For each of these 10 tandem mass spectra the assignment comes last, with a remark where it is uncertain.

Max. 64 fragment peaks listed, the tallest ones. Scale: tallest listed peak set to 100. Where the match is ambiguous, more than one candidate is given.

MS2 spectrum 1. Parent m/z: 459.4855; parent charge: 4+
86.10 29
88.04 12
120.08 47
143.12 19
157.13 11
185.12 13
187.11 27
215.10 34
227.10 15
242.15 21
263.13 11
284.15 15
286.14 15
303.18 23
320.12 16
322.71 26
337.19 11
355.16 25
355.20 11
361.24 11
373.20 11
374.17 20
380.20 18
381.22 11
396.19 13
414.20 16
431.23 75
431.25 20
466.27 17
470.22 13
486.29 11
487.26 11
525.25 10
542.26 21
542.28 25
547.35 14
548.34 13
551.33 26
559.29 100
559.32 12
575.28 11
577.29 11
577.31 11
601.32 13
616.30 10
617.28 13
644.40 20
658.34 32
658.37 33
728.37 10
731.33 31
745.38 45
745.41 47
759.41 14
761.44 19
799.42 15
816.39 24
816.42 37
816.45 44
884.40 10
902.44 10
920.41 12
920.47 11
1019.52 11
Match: IATSLDGFDVASVQQQR
ID confidence: 0.99
Identified fragments: 86.10 = L/I immonium | 120.08 = F immonium | 303.18 = y2 | 320.12 = internal DGF | 355.20 = b4-H2O | 373.20 = y6²⁺ | 431.23 = y3 | 486.29 = b5 | 542.26 = y4-NH3 | 559.29 = y4 | 601.32 = b6 | 658.34 = b7 | 658.37 = y5 | 728.37 = y6-NH3 | 745.41 = y6 | 799.42 = y7-NH3 | 816.42 = y7 | 902.44 = b9-H2O | 1019.52 = b10

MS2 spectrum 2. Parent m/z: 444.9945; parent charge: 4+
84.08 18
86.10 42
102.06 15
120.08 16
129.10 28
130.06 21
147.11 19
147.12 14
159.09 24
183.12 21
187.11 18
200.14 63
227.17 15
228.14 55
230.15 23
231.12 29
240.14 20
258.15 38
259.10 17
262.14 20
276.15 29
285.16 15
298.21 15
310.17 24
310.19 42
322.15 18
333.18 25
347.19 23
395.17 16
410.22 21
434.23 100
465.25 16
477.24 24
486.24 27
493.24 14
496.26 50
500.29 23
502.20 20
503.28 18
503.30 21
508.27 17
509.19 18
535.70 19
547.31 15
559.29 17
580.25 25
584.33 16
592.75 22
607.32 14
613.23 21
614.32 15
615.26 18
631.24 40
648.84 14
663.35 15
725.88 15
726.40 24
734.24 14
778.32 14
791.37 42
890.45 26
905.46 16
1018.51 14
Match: AGVVGPELHEQLLSAEK
ID confidence: 0.99
Identified fragments: 86.10 = L/I immonium | 129.10 = y1-H2O | 200.14 = a3 | 228.14 = b3 | 258.15 = y2-H2O | 276.15 = y2 | 347.19 = y3 | 395.17 = internal HEQ | 434.23 = y4 | 465.25 = y12³⁺ | 486.24 = b10-H2O²⁺ | 547.31 = y5 | 559.29 = b11²⁺ | 584.33 = y10²⁺ | 607.32 = b12-NH3²⁺ | 648.84 = y11²⁺ | 725.88 = y13²⁺

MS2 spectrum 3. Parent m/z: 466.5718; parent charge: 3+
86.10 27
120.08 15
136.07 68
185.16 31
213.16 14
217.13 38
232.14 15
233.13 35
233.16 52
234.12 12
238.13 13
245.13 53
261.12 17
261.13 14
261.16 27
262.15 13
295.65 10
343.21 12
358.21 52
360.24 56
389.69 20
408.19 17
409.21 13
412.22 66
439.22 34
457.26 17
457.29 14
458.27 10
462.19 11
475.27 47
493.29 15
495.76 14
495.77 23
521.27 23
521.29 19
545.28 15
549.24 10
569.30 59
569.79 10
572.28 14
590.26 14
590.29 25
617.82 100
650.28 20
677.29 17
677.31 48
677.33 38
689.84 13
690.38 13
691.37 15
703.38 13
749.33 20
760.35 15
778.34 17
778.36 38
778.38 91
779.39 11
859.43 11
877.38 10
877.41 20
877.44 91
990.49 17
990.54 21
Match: YPFIVTSDDGRK
ID confidence: 0.99
Identified fragments: 86.10 = L/I immonium | 120.08 = F immonium | 136.07 = Y immonium | 233.13 = a2 | 233.16 = internal FI-CO | 238.13 = y4²⁺ | 261.16 = internal FI | 295.65 = y5²⁺ | 343.21 = y3-NH3 | 358.21 = internal PFI | 360.24 = y3 | 389.69 = y7²⁺ | 408.19 = b3 | 412.22 = y11³⁺ | 439.22 = y8²⁺ | 457.26 = y4-H2O | 475.27 = y4 | 495.76 = y9²⁺ | 521.27 = b4 | 569.30 = y10²⁺ | 572.28 = y5-H2O | 590.29 = y5 | 617.82 = y11²⁺ | 677.33 = y6 | 703.38 = b6-H2O | 760.35 = y7-H2O | 778.38 = y7 | 859.43 = y8-H2O | 877.44 = y8

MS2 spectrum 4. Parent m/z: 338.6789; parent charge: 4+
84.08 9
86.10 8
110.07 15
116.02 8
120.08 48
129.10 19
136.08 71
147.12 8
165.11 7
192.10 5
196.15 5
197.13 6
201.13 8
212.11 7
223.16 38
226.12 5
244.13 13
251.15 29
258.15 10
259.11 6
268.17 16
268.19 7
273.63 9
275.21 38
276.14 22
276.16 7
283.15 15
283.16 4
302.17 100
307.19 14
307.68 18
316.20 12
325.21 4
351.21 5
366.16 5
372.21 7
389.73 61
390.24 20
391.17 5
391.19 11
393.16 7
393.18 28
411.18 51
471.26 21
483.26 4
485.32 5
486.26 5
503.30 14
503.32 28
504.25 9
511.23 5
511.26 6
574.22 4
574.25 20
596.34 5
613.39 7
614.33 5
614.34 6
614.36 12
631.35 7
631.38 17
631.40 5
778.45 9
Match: HIC[Carbamidomethyl]YFQIDKK
ID confidence: 0.99
Identified fragments: 86.10 = L/I immonium | 110.07 = H immonium | 120.08 = F immonium | 129.10 = y1-H2O | 136.08 = Y immonium | 223.16 = a2 | 244.13 = internal DK | 251.15 = b2 | 275.21 = y2 | 276.14 = internal FQ | 307.19 = y5-H2O²⁺ | 307.68 = y5-NH3²⁺ | 316.20 = y5²⁺ | 389.73 = y6²⁺ | 390.24 = y3 | 393.18 = b3-H2O | 411.18 = b3 | 471.26 = y7²⁺ | 485.32 = y4-H2O | 503.32 = y4 | 504.25 = internal FQID | 574.25 = b4 | 614.34 = y5-NH3 | 631.38 = y5 | 778.45 = y6

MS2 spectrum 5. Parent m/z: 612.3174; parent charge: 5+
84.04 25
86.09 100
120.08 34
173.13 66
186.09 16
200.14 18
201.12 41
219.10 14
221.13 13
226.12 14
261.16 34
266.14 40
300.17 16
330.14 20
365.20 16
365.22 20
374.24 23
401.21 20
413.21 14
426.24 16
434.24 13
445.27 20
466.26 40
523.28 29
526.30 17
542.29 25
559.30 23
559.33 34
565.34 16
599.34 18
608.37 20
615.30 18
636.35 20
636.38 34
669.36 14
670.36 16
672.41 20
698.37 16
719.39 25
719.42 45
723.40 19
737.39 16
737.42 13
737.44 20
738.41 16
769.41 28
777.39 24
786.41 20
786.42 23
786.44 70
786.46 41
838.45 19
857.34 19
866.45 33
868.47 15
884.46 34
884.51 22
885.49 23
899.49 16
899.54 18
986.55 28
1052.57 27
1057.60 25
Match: TVPPAVTGITFLSGGQSEEEASINLNAINK
ID confidence: 0.90
Identified fragments: 86.09 = L/I immonium | 120.08 = F immonium | 173.13 = a2 | 186.09 = internal GQ | 201.12 = b2 | 261.16 = y2 | 330.14 = internal SGGQ | 374.24 = y3 | 413.21 = internal NLNA | 445.27 = y4 | 466.26 = b5 | 523.28 = internal PPAVTG | 542.29 = y5-NH3 | 559.33 = y5 | 565.34 = b6 | 672.41 = y6 | 723.40 = b8 | 769.41 = y7-NH3 | 786.44 = y7 | 899.54 = y8 | 986.55 = y9 | 1057.60 = y10

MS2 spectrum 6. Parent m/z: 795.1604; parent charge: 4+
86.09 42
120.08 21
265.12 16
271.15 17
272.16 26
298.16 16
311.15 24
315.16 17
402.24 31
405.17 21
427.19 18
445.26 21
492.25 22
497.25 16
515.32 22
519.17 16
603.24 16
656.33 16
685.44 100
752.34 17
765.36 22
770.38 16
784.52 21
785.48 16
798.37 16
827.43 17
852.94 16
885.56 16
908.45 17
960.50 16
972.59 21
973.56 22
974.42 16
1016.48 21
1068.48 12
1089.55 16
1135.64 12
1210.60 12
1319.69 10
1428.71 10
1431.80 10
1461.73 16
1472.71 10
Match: NGGWTSWKPLWLC[Carbamidomethyl]GYGLTQSTVGIIGLGR
ID confidence: 0.60
Identified fragments: 272.16 = internal GLT | 402.24 = y4 | 603.24 = b6 | 685.44 = y7 | 885.56 = y9 | 972.59 = y10

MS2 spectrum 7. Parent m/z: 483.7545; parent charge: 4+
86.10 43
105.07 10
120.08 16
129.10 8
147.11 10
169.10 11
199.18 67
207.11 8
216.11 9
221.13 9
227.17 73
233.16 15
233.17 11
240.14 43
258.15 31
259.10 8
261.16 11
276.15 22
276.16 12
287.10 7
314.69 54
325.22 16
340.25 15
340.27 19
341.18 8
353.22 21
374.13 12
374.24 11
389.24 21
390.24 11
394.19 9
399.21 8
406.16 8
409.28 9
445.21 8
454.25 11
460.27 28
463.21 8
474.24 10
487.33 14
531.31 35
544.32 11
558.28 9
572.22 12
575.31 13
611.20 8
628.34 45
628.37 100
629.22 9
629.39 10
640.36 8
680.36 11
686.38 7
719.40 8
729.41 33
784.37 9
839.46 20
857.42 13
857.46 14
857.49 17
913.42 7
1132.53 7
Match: LLLFSDGNSQGATPAAIEK
ID confidence: 0.99
Identified fragments: 86.10 = L/I immonium | 129.10 = y1-H2O | 147.11 = y1 | 169.10 = internal PA | 199.18 = a2 | 227.17 = b2 | 258.15 = y2-H2O | 259.10 = internal GNS | 314.69 = y6²⁺ | 340.25 = b3 | 341.18 = internal ATPA | 374.24 = internal LLF | 389.24 = y3 | 460.27 = y4 | 487.33 = b4 | 531.31 = y5 | 628.37 = y6 | 729.41 = y7 | 839.46 = y9-H2O | 857.46 = y9

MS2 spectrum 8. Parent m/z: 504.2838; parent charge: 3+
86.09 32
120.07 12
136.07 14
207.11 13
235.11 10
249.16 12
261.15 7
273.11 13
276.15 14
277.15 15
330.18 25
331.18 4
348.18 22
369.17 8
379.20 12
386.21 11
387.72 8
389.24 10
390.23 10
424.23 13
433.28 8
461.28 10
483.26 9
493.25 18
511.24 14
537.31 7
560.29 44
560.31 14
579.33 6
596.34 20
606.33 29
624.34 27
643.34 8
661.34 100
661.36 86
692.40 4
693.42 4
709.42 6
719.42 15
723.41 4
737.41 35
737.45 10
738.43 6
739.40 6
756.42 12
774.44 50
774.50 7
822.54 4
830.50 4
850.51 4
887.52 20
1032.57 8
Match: LSFLYLITGNLEK
ID confidence: 0.99
Identified fragments: 207.11 = internal SF-CO | 235.11 = internal SF | 277.15 = internal LY | 330.18 = b3-H2O | 331.18 = y6²⁺ | 387.72 = y7²⁺ | 389.24 = y3 | 461.28 = b4 | 537.31 = internal FLYL | 560.31 = y5 | 596.34 = a5 | 606.33 = b5-H2O | 624.34 = b5 | 643.34 = y6-H2O | 661.36 = y6 | 719.42 = b6-H2O | 737.41 = b6 | 756.42 = y7-H2O | 774.44 = y7 | 850.51 = b7 | 887.52 = y8 | 1032.57 = y9-H2O

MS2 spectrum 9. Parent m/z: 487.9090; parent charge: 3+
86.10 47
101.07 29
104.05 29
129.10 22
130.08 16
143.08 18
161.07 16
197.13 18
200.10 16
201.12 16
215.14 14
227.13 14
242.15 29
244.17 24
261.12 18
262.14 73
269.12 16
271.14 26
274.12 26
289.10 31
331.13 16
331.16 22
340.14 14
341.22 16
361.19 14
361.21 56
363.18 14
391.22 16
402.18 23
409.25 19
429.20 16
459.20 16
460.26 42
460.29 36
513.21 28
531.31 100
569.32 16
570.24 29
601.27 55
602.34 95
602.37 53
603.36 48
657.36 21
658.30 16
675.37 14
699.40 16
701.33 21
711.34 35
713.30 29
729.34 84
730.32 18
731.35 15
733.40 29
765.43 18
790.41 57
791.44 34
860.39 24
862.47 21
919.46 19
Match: AAQLC[Carbamidomethyl]GAGMAAVVDK
ID confidence: 0.99
Identified fragments: 86.10 = L/I immonium | 101.07 = Q immonium | 104.05 = M immonium | 262.14 = y2 | 271.14 = b3 | 274.12 = internal LC[Carbamidomethyl] | 341.22 = internal AAVV | 361.21 = y3 | 402.18 = internal QLC[Carbamidomethyl] | 459.20 = internal QLC[Carbamidomethyl]G | 531.31 = y5 | 601.27 = b6 | 602.34 = y6 | 711.34 = b8-H2O | 729.34 = b8 | 733.40 = y7 | 790.41 = y8 | 860.39 = b9

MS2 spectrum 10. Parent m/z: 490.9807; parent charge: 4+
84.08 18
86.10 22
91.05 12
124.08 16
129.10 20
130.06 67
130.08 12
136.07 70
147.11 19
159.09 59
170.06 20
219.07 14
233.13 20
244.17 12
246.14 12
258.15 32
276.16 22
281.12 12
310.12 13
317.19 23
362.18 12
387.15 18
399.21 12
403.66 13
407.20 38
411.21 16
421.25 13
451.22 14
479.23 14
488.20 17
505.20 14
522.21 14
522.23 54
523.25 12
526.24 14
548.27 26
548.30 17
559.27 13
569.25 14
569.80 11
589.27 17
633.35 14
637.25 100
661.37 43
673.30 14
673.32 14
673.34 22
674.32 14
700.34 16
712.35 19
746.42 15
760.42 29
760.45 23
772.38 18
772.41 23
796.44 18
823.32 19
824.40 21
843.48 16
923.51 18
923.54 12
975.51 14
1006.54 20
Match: YPIEHGIITNWDDMEK
ID confidence: 0.90
Identified fragments: 84.08 = K-NH3 immonium | 86.10 = L/I immonium | 147.11 = y1 | 159.09 = W immonium | 233.13 = a2 | 258.15 = y2-H2O | 276.16 = y2 | 310.12 = y5-H2O²⁺ | 407.20 = y3 | 421.25 = internal HGII | 505.20 = y4-NH3 | 522.23 = y4 | 569.80 = b10²⁺ | 637.25 = y5 | 823.32 = y6 | 923.51 = b8 | 1006.54 = b9-H2O

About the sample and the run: In terms of species, the sample is from Homo sapiens. Deep one-shot shotgun proteome profiling of an adult human dermal fibroblast cell line using a two-meter monolithic silica C18 capillary column without prefractionation. Triplicate measurements were merged to build a customised protein database for a project on iPS cells. Tryptic digest of 4 µg cell lysate injected directly on a 2 m, 100 µm i.d. monolithic silica C18 capillary column; 8 h gradient at 500 nL/min; TripleTOF 5600; UniProt search, 1% FDR. Protease used: trypsin. Acquisition instrument: TripleTOF 5600.